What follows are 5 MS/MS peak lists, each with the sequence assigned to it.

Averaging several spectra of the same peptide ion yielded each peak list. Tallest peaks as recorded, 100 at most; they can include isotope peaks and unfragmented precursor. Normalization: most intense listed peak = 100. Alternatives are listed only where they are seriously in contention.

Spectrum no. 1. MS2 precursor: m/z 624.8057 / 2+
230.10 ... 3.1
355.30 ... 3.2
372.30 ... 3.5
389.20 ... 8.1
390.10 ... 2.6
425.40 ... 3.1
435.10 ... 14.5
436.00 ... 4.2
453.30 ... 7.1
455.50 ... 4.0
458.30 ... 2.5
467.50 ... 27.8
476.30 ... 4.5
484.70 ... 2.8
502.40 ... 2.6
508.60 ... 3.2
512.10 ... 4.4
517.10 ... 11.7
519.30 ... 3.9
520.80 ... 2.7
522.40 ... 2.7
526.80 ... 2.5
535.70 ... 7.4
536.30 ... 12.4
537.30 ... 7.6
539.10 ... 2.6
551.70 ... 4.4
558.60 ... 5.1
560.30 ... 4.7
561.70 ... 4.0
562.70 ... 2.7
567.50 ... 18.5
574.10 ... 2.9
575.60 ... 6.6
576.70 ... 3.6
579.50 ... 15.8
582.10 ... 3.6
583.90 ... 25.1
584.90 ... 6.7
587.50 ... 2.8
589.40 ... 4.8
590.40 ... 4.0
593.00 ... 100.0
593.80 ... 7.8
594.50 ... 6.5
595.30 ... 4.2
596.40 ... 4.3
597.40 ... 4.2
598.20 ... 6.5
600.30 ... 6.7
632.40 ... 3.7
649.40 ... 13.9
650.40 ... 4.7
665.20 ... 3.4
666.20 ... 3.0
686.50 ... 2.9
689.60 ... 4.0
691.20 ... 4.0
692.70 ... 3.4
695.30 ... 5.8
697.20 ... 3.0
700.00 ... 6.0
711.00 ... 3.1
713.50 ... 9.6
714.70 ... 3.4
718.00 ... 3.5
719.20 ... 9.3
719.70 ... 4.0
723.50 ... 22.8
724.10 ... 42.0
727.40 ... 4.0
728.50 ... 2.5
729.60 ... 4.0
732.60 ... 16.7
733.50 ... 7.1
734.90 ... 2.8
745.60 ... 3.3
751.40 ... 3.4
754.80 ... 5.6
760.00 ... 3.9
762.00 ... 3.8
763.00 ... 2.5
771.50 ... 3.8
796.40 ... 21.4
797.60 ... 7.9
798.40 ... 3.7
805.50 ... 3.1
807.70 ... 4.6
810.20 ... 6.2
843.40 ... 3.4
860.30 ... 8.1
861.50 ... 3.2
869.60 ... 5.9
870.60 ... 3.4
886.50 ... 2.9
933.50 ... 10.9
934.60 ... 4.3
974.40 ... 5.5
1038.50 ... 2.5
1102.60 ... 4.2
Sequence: DTVHM[+15.9949]IFNQK
Certainty: 99%
Molecular formula: C54H85N15O17S
Order taken from the database: none
Identified fragments:
y3: 389.20
y4: 536.30
y5: 649.40
y6: 796.40
y7: 933.50
y7^2+: 467.50
y8^2+: 517.10
y9^2+: 567.50
b4: 453.30
b5: 600.30
b6: 713.50
b7: 860.30
b8: 974.40
b9: 1102.60
y4-NH3: 519.30
y5-NH3: 632.40
b4-H2O: 435.10
b6-H2O: 695.30
y3 13C: 390.10
b4-H2O 13C: 436.00
y5 13C: 650.40
y6 13C: 797.60
y7 13C: 934.60

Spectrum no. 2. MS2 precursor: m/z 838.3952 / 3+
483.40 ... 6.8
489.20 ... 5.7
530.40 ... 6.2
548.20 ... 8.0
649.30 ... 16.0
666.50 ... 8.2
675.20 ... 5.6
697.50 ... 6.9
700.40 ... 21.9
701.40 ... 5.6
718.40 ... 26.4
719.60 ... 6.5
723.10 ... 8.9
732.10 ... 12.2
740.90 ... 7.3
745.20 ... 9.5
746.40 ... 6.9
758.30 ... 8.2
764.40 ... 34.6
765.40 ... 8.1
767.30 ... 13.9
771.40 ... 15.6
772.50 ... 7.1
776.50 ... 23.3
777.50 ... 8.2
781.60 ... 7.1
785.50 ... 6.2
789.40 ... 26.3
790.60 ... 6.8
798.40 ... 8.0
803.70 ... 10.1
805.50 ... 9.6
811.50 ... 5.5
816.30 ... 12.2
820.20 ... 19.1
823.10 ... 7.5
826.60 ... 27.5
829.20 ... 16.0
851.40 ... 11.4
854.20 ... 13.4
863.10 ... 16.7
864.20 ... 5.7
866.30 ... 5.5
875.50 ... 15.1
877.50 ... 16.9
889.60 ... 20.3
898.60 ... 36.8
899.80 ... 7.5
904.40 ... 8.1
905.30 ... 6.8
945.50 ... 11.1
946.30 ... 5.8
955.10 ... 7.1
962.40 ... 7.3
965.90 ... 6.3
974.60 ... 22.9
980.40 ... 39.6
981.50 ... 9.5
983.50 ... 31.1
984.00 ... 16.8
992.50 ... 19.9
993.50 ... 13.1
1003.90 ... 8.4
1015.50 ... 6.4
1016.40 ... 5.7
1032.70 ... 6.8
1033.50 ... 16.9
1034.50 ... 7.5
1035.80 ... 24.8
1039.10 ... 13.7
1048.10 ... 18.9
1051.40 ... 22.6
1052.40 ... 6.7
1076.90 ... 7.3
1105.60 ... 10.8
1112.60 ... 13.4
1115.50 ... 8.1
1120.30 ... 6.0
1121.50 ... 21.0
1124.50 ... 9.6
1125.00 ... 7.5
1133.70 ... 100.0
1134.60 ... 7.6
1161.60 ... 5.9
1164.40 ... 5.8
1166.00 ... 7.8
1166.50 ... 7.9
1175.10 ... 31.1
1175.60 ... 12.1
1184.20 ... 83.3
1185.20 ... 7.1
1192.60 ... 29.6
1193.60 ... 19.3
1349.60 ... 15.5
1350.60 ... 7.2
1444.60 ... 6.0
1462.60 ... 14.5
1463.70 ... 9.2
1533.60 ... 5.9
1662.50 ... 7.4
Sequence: GTIFEGLADESTGALAESDC[+57.0215]QLTK
Certainty: 99%
Molecular formula: C105H169N27O42S
Order taken from the database: G1-I3, T12-A14
Identified fragments:
y4: 489.20
y5: 649.30
y6: 764.40
y7: 851.40
y8: 980.40
y9: 1051.40
y13^2+: 697.50
y14^2+: 740.90
y15^2+: 805.50
y16^2+: 863.10
y17^2+: 898.60
y18^2+: 955.10
y19^2+: 983.50
y20^2+: 1048.10
y21^2+: 1121.50
b5: 548.20
b7: 718.40
b8: 789.40
b9: 904.40
b10: 1033.50
b14: 1349.60
b16: 1533.60
b16^2+: 767.30
b18^2+: 875.50
b21^2+: 1076.90
b22^2+: 1133.70
b23^2+: 1184.20
y8-H2O: 962.40
y17-H2O^2+: 889.60
y19-H2O^2+: 974.60
y20-H2O^2+: 1039.10
y21-H2O^2+: 1112.60
b7-H2O: 700.40
b8-H2O: 771.40
b10-H2O: 1015.50
b14-H2O^2+: 666.50
b15-H2O^2+: 723.10
b20-H2O^2+: 1003.90
b22-H2O^2+: 1124.50
b23-H2O^2+: 1175.10
b15 or y14-H2O: 1462.60
b7-H2O 13C: 701.40
b7 13C: 719.60
y6 13C: 765.40
b8-H2O 13C: 772.50
b8 13C: 790.60
y8 13C: 981.50
y9 13C: 1052.40
b14 13C: 1350.60

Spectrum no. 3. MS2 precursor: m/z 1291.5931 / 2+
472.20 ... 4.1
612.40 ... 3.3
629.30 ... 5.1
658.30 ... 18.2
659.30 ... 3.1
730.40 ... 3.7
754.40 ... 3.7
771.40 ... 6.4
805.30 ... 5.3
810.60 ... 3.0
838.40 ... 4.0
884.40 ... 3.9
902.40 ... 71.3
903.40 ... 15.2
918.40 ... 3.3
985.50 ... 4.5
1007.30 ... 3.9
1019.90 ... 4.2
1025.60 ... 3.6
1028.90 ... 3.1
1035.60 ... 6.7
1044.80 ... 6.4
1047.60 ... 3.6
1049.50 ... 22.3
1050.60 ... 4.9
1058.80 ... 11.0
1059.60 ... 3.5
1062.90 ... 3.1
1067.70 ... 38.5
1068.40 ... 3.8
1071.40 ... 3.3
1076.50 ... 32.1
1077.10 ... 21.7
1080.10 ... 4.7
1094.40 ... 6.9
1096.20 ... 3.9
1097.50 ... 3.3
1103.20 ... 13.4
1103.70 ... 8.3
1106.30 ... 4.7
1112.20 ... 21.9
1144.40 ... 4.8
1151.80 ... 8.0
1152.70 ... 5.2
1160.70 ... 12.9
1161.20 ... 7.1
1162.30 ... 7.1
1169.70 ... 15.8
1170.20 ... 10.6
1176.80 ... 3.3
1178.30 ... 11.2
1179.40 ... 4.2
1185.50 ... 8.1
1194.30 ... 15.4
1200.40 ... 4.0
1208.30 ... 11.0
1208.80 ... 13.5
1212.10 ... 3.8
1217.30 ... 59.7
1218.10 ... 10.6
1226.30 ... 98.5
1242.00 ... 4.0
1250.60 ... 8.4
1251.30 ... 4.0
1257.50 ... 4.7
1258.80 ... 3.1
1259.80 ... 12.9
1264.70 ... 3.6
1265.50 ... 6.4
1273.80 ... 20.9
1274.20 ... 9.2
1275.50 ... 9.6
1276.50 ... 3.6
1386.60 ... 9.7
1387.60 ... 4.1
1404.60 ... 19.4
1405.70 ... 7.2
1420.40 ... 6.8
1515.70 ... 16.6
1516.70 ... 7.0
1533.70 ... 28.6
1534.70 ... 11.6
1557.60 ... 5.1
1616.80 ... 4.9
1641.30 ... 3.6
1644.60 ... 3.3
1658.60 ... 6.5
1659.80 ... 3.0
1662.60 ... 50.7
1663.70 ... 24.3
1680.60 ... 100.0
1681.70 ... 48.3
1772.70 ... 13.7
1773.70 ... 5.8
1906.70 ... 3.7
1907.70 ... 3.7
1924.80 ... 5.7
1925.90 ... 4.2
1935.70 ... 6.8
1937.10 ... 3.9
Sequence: EIEQFYNTHIEEM[+15.9949]PM[+15.9949]NIADLI
Certainty: 99%
Molecular formula: C113H172N26O39S2
Order taken from the database: E1-F5, H9-I10, N16-I17
Identified fragments:
y6: 658.30
y7: 805.30
y8: 902.40
y9: 1049.50
y10: 1178.30
y13: 1557.60
y14: 1658.60
y15: 1772.70
y16: 1935.70
b8: 1025.60
b10: 1275.50
b11: 1404.60
b12: 1533.70
b13: 1680.60
b15: 1924.80
b17^2+: 1076.50
b18^2+: 1112.20
b19^2+: 1169.70
b20^2+: 1226.30
y8-H2O: 884.40
b5-H2O: 629.30
b8-H2O: 1007.30
b9-H2O: 1144.40
b10-H2O: 1257.50
b11-H2O: 1386.60
b12-H2O: 1515.70
b13-H2O: 1662.60
b15-H2O: 1906.70
a4: 472.20
y6 13C: 659.30
y8 13C: 903.40
y9 13C: 1050.60
y10 13C: 1179.40
b10 13C: 1276.50
b11 13C: 1405.70
b12 13C: 1534.70
b13 13C: 1681.70
y15 13C: 1773.70
b15 13C: 1925.90

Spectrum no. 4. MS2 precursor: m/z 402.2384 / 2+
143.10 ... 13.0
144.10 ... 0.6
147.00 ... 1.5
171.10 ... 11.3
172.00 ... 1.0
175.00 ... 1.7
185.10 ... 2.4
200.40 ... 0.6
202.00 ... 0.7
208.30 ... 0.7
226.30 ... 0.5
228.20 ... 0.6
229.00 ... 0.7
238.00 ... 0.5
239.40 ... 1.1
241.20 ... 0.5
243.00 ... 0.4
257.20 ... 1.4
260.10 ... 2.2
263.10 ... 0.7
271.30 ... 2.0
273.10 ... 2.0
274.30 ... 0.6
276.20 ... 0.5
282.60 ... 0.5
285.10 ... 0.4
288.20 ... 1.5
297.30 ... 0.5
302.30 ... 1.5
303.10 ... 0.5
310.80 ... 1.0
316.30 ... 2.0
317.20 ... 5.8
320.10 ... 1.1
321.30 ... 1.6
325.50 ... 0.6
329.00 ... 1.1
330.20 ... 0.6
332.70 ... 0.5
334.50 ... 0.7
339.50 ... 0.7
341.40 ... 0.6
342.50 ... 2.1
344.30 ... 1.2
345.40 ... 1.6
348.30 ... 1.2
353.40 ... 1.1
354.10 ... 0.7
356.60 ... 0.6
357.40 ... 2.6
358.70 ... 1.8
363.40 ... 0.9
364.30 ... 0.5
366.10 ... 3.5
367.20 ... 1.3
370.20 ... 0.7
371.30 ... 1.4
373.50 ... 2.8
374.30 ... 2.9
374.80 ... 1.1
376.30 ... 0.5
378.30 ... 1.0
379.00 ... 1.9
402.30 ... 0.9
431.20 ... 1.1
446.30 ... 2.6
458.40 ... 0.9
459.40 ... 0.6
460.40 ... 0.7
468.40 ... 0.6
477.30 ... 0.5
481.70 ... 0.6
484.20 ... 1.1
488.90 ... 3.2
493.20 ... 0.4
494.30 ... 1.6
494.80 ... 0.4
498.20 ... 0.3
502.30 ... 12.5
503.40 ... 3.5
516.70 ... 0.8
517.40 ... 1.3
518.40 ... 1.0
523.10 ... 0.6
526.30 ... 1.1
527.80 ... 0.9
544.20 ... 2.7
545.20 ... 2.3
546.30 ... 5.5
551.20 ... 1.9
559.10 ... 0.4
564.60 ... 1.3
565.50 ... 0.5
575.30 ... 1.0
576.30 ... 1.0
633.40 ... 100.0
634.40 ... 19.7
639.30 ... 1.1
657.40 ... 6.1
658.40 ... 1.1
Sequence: GIMELLK
Certainty: 98%
Molecular formula: C36H66N8O10S
Order taken from the database: G1-I2, E4-L5
Identified fragments:
y2: 260.10
y4: 502.30
y5: 633.40
y5^2+: 317.20
b2: 171.10
b5: 544.20
b6: 657.40
a2: 143.10
y4 13C: 503.40
y5 13C: 634.40
b6 13C: 658.40

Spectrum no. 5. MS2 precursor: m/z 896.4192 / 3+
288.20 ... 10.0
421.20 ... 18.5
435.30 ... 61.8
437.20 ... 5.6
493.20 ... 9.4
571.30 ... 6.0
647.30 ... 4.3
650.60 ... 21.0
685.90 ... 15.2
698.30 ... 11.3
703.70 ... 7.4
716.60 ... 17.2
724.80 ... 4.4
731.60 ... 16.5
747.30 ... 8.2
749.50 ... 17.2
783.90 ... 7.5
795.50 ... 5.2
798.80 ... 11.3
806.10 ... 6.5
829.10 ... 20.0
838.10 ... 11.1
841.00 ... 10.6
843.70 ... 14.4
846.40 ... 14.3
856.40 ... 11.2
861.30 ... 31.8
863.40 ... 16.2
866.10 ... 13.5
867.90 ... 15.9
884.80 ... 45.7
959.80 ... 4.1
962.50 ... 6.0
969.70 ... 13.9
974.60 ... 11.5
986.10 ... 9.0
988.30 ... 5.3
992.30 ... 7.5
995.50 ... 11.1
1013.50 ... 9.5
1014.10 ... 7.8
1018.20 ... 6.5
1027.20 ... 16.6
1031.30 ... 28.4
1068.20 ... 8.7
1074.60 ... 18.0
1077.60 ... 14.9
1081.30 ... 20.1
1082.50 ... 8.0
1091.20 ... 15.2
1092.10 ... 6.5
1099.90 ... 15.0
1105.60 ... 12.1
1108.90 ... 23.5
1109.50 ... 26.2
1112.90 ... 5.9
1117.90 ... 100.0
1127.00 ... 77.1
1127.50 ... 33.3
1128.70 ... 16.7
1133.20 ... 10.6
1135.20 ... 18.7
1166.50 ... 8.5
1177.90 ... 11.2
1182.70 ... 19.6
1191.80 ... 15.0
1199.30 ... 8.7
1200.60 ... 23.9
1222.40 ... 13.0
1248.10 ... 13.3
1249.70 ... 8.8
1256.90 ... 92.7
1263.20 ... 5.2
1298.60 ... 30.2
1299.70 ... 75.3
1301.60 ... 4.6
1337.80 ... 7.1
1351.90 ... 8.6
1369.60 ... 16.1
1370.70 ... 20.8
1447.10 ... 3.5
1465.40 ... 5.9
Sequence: ASNQSEVDTVFASETENENTVFIR
Certainty: 90%
Molecular formula: C113H175N31O45
Order taken from the database: A1-V10, F11-A12, E16-E18, N19-T20, I23-R24
Identified fragments:
y2: 288.20
y3: 435.30
y6: 749.50
y10: 1222.40
y11: 1351.90
y14^2+: 829.10
b12: 1249.70
b15^2+: 783.90
b20^2+: 1077.60
b21^2+: 1127.00
b22^2+: 1200.60
y8-H2O: 974.60
y20-H2O^2+: 1135.20
y21-H2O^2+: 1199.30
y23-H2O^2+: 1299.70
b7-H2O: 698.30
b10-H2O: 1013.50
b19-H2O^2+: 1018.20
b21-H2O^2+: 1117.90
b22-H2O^2+: 1191.80
b23-H2O^2+: 1248.10
b19^2+ or y18-H2O^2+: 1027.20

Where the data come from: Species of origin: Schizosaccharomyces pombe. Fragmentation technique: CID. Fragment masses are of low resolution, good to about 0.5 m/z.